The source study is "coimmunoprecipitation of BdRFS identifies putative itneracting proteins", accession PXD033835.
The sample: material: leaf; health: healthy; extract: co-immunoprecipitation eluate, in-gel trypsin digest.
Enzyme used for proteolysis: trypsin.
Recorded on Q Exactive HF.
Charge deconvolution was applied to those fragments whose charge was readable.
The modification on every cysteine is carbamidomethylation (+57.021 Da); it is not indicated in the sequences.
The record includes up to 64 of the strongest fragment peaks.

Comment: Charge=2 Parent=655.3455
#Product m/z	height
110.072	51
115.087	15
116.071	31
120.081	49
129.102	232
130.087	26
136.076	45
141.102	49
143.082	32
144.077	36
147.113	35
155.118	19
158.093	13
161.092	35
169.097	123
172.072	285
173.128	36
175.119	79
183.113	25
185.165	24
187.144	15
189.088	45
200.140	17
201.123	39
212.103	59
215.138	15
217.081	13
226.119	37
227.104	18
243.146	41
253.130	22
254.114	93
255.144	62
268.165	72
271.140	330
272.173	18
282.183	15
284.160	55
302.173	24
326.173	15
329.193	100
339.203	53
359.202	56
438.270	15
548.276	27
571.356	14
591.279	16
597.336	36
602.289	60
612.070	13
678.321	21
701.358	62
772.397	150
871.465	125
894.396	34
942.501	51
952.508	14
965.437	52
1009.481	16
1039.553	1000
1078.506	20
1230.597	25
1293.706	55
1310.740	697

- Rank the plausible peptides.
  - NGVPAVAVNEPSR, 0.98

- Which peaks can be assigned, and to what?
  PA-CO internal at 141.10, a2 at 144.08, y1-NH3 at 158.09, PA internal at 169.10, b2 at 172.07, y1 at 175.12, EP internal at 227.10, a3 at 243.15, b3-H2O at 253.13, b3-NH3 at 254.11, VPA internal at 268.17, b3 at 271.14, PAVA internal at 339.20, y3 at 359.20, PAVAV internal at 438.27, y5 at 602.29, y6 at 701.36, y7 at 772.40, y8 at 871.47, y9 at 942.50, y10 at 1039.55